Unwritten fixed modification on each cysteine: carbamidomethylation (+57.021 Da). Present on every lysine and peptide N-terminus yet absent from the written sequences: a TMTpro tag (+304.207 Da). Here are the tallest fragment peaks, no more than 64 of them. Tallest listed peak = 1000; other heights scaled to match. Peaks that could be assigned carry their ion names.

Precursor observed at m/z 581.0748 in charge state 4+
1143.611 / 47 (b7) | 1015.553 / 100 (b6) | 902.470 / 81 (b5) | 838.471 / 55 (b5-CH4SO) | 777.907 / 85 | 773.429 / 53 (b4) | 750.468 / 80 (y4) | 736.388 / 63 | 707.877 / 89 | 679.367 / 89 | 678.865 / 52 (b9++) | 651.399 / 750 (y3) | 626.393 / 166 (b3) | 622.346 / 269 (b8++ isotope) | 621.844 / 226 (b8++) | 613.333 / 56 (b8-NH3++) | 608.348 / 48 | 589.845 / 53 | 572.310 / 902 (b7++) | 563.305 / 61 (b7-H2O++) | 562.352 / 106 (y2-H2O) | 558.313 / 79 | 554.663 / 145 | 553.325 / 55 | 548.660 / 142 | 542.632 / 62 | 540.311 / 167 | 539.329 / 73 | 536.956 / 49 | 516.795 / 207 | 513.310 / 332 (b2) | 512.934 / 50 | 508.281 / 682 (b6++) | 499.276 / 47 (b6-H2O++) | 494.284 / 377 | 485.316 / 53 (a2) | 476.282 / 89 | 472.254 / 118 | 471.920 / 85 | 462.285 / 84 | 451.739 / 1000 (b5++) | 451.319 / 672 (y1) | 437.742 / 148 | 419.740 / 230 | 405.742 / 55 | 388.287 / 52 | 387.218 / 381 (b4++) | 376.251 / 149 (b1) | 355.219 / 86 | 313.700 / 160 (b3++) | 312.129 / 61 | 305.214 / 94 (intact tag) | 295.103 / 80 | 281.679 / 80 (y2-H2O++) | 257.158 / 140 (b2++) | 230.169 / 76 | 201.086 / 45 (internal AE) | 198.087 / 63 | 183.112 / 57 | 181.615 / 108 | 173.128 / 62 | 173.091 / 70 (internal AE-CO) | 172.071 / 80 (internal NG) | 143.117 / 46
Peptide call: AHLM[+15.9949]EIQVNGGTVAEK
Probability: 0.99
Elemental formula: C88[13C]14H171N23[15N]4O31S
Precursor mass error: -0.2 ppm
Matched intensity: 68%
Precursor neutral mass: 2320.270 Da
Order not shown by the fragments: G10-T12, A14-E15

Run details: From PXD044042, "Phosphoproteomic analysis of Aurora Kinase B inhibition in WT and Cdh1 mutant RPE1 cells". The specimen is from Homo sapiens. Proteolysis was carried out with trypsin. Instrument used: Orbitrap Eclipse. Fragmentation used: HCD.